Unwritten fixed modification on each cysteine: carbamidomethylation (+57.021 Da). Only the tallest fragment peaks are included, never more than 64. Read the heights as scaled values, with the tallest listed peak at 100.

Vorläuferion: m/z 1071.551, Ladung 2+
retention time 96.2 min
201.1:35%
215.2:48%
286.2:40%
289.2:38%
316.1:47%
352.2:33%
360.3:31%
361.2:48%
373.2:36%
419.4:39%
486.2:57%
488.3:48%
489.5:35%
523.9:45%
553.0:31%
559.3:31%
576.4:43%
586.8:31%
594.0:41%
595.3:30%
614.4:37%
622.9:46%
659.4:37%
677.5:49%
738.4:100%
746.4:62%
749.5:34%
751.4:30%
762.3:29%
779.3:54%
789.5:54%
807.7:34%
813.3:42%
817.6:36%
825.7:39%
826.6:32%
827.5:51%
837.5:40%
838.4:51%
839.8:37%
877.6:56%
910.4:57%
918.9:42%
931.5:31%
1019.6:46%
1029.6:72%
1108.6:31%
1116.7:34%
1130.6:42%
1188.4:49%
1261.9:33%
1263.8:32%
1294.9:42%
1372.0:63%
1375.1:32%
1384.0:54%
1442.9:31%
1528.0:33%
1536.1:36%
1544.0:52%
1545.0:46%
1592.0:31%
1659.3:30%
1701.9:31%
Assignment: AVDEALTAQLTQLAQTDPEK (confidence 90%)
Modified residues: none
Chemical formula: C91H152N24O35
Explained intensity: 16%
Bonds covered: 8 of 19
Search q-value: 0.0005
Protein: Toxic anion resistance protein (DR_1127, Q9RVA2)
Residues: 212-231
Neutral mass: 2141.087 Da
Peak assignments: 286.2: b3; 373.2: y3; 486.2: b5; 488.3: y4; 1029.6: y9; 1130.6: y10; 1442.9: y13; 1544.0: y14; 1545.0: y14 M+1

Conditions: Peptides were generated by digestion with trypsin. The experiment used HCD for fragmentation. Fragment m/z values are accurate only to about 0.5.